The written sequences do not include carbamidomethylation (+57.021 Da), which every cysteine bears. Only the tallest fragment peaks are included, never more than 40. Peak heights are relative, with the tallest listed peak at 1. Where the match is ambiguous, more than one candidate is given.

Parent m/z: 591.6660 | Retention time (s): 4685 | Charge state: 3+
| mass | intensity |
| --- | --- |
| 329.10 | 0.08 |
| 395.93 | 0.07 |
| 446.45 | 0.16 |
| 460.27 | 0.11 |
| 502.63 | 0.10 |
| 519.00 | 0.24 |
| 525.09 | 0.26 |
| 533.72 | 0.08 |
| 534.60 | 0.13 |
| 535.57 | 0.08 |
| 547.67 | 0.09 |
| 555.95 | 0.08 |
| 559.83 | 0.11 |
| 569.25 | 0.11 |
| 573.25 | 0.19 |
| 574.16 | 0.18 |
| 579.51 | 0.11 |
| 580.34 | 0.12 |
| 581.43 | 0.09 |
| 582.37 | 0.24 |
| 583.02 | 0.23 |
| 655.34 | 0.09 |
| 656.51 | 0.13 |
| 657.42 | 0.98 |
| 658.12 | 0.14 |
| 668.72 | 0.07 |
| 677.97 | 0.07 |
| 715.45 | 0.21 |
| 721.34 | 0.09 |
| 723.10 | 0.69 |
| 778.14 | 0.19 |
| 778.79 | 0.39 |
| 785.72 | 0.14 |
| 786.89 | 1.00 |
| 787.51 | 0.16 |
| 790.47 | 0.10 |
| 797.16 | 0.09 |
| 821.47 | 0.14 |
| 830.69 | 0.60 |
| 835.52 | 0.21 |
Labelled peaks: 580.34 (y4) | 790.47 (y6 +PL) | 395.93 (y6 2+) | 446.45 (y7 2+ +T) | 559.83 (y9 2+ +IL) | 657.42 (y11 2+ +PV) | 723.10 (y12 2+ +M) | 786.89 (y13 2+ +Q) | 830.69 (y14 2+ +S) | 329.10 (b3 +ISQ) | 460.27 (b4 +M) | 656.51 (b6 +PV) | 797.16 (b14 2+)
Candidate peptides: {"ISQMPVILTPLHFDR[+6.0201]": "confident"}
PTMs: a heavy SILAC label on R15 | Formula: C75[13C]6H131N21O21S | Monoisotopic mass: 1771.9750 Da | Error: +0.6 ppm | Share of listed intensity explained: 51% | Backbone bonds with an ion: 9 of 14 | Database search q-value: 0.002 | From protein: GMP synthase [glutamine-hydrolyzing] (Gmps, Q3THK7) | Precursor neutral mass: 1771.976 Da

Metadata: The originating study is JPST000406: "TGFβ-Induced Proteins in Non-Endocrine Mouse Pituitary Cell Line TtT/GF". The sample was taken from Mus musculus. Experimental condition: strain: TtT/GF; material: cultured cells; silac mix: vehicle (light) and SB431542 TGFβ receptor I inhibitor (heavy); fraction: fraction 22. Digestion enzyme: trypsin. The instrument was LTQ Orbitrap. Fragment masses are of low resolution, good to about 0.5 m/z.